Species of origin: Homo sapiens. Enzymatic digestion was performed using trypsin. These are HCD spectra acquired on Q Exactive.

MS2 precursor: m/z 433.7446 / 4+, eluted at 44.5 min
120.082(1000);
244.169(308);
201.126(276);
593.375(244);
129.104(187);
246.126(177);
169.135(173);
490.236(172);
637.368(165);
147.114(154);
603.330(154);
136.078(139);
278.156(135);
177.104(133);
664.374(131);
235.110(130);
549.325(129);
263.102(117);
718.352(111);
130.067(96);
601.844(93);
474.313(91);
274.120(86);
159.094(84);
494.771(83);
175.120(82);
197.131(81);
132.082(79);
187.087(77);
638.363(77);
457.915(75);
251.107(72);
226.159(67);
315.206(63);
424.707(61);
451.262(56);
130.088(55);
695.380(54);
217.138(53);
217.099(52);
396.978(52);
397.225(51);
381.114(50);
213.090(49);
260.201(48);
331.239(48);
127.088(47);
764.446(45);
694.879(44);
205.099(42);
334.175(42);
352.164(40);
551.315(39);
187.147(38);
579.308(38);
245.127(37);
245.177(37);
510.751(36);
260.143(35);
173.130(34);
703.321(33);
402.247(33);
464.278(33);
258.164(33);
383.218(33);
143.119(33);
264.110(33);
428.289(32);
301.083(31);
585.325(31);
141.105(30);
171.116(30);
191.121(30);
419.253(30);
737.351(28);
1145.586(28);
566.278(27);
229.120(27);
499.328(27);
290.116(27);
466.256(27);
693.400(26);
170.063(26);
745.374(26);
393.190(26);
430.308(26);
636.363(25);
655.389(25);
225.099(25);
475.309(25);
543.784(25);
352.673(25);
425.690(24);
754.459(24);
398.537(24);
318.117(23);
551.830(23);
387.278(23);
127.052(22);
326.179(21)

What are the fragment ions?
120.082 = immonium F; 129.104 = y_1-H2O; 130.088 = y_1-NH3; 147.114 = y_1; 159.094 = immonium W; 217.138 = a_2; 226.159 = y_2-H2O; 244.169 = y_2; 245.127 = b_2; 315.206 = y_3; 428.289 = y_4; 451.262 = y_9^2; 494.771 = y_10^2; 499.328 = y_5; 551.315 = y_11^2; 601.844 = y_12^2; 693.400 = y_7; 694.879 = y_13^2; 695.380 = y_13^2 isotope; 764.446 = y_8

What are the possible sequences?
FPVWTISHAGHALAPK
Posterior probability: 99%

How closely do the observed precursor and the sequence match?
theoretical_mz=433.7387; error=+13.6 ppm.

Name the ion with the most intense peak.
The ion at m/z 120.082 is immonium F, corresponding to the immonium ion of phenylalanine.

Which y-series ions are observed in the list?
y1, y2, y3, y4, y5, y7, y8, y9, y10, y11, y12 and y13.